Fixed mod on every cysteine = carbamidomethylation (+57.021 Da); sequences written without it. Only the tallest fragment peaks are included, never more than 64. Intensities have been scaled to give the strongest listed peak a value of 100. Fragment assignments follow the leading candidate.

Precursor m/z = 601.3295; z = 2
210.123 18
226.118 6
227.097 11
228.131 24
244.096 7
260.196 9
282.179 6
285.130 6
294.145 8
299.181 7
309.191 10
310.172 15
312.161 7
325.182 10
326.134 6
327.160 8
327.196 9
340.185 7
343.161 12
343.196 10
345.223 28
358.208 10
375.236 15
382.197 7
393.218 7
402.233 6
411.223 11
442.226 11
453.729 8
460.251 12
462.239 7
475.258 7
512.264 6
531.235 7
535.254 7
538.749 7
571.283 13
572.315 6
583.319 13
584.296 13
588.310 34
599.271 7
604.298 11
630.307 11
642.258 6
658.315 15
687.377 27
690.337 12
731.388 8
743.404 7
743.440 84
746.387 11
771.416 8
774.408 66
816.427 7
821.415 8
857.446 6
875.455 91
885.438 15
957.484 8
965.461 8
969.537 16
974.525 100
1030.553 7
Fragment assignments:
210.123 b2-H2O
228.131 b2
309.191 b3-H2O
310.172 b3-NH3
343.161 internal-VQD
345.223 y3
411.223 b4-NH3
442.226 internal-VQDV
460.251 y4
571.283 y5-NH3
588.310 y5
687.377 y6
774.408 y7
875.455 y8
974.525 y9
Proposed sequence: QVVTSVQDVAR
Confidence: confident
Modifications: none
Elemental formula: C50H88N16O18
Monoisotopic mass: 1200.6463 Da
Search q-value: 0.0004
Measured neutral mass: 1200.644 Da
Order taken from the database: Q1-V2, V9-R11

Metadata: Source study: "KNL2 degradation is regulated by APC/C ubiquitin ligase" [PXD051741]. Derived from Arabidopsis thaliana. Cleaved with trypsin. Instrument: maXis.